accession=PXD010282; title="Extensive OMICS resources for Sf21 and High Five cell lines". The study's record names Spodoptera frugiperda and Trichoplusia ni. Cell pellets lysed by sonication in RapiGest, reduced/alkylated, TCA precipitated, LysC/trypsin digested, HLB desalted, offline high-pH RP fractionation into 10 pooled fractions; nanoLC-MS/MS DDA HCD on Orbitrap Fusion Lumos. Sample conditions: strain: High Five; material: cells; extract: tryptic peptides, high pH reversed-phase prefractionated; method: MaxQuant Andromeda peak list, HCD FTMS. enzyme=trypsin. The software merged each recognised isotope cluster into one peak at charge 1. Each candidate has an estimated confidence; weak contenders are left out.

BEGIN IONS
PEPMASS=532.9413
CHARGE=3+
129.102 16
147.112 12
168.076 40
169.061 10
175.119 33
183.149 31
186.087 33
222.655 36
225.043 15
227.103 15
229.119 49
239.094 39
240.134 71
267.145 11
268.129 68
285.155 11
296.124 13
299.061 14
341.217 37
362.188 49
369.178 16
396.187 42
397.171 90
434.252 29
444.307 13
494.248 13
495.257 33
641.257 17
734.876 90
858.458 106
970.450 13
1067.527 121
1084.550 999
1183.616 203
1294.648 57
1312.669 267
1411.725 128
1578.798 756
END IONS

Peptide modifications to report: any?
No, there is none to report.

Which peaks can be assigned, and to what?
175.119: y1; 444.307: y3; 222.655: y3 2+; 858.458: y7; 494.248: y8 2+; 1084.550: y9; 1183.616: y10; 1312.669: y11; 1411.725: y12; 734.876: y13 2+; 186.087: b2; 285.155: b3; 1067.527: y9-NH3; 1294.648: y11-H2O; 168.076: b2-H2O; 169.061: b2-NH3; 267.145: b3-H2O; 268.129: b3-NH3; 396.187: b4-H2O; 397.171: b4-NH3; 495.257: b5-H2O; 227.103: int. PE; 229.119: int. VE

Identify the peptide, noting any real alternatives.
QGVEVPEGQNDLRR (99%)

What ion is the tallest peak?
Identity of m/z 1084.550: y9 - the last 9 residues (PEGQNDLRR), charge 1+.